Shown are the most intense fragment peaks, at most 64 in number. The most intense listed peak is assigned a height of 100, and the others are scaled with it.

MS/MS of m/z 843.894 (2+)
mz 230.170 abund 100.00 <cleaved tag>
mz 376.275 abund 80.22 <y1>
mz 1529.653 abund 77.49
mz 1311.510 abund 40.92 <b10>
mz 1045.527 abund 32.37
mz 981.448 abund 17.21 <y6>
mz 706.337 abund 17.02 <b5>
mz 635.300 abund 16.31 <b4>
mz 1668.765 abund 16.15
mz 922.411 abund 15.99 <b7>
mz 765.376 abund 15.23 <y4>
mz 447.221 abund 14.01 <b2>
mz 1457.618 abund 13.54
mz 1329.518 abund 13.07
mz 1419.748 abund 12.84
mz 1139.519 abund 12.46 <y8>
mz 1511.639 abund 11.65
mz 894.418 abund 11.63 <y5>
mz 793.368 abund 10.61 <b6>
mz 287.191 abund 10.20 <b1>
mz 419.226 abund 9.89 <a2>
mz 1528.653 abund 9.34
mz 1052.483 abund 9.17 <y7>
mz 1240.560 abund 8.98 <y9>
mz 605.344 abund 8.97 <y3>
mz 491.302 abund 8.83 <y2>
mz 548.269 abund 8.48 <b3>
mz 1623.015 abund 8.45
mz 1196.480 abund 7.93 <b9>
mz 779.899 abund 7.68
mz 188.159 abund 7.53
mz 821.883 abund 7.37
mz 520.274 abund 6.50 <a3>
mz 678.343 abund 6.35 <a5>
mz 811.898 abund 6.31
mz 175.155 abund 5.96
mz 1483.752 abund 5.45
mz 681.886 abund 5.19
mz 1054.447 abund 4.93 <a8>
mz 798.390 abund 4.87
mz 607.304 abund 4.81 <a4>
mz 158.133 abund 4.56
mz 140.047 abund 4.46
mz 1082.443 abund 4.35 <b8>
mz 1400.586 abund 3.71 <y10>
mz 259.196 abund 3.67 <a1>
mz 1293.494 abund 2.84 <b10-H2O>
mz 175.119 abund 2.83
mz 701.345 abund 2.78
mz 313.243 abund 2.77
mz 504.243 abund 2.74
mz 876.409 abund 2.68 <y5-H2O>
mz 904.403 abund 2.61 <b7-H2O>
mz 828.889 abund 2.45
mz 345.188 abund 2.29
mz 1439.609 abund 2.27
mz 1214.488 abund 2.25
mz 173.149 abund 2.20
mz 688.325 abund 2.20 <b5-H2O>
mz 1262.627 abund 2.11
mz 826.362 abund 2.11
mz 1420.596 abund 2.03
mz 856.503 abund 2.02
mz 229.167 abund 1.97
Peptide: (+229.16)-GC(+57.02)TSASEC(+57.02)NDK(+229.16)
Probability correct: 0.99
Modified residues: a TMT 6/10/11-plex tag on the N-terminus, carbamidomethylation on C2, carbamidomethylation on C8 and a TMT 6/10/11-plex tag on K11 | Calculated mass: 1685.7755 Da | Share of listed intensity explained: 62% | Bond coverage: 10 of 10 | Source protein: UPAR/Ly6 domain-containing protein (NEMVEDRAFT_v1g243126, A7S630) | Neutral mass: 1685.773 Da | Order not shown by the fragments: none

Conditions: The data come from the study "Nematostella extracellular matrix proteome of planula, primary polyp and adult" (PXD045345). The sample material stems from Nematostella vectensis. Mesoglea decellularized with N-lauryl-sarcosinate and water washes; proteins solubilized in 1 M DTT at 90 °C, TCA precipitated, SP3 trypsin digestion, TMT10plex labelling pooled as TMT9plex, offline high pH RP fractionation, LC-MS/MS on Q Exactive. Sample details: material: decellularized mesoglea (extracellular matrix). Proteins were proteolysed with trypsin. Run on Q Exactive.